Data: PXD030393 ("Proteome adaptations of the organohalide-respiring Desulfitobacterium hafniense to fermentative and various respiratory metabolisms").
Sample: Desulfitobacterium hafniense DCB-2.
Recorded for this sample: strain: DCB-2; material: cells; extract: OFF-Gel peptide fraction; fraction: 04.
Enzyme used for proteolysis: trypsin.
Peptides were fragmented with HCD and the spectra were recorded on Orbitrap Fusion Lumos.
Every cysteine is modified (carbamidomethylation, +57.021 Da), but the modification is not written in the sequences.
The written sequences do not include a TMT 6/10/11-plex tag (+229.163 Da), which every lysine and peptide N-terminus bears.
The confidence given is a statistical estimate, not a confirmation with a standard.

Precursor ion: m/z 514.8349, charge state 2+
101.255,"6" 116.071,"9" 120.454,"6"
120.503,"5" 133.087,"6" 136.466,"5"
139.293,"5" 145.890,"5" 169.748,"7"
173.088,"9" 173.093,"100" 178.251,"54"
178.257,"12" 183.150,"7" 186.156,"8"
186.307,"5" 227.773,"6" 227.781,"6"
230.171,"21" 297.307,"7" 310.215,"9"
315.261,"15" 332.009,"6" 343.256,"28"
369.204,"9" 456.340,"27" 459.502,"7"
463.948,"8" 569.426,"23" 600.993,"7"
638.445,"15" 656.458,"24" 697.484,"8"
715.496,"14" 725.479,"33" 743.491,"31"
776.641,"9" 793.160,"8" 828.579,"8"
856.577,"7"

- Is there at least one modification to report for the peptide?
  The answer is no.

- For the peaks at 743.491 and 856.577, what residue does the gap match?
  Gap of 113.086 observed, consistent with residue mass 113.084 for leucine or isoleucine (L/I).

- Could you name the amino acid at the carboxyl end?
  Glycine [G].

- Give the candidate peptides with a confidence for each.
  * ILLSSLPG [99%]

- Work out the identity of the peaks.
  173.093,y2
343.256,b1
456.340,b2
569.426,b3
656.458,b4
743.491,b5
856.577,b6
638.445,b4-H2O
725.479,b5-H2O
315.261,a1
715.496,a5
828.579,a6
230.171,cleaved tag

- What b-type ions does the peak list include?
  b1, b2, b3, b4, b5 and b6.

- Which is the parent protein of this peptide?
  DNA-directed RNA polymerase subunit alpha (rpoA, B8G1Z4), residues 43 to 50.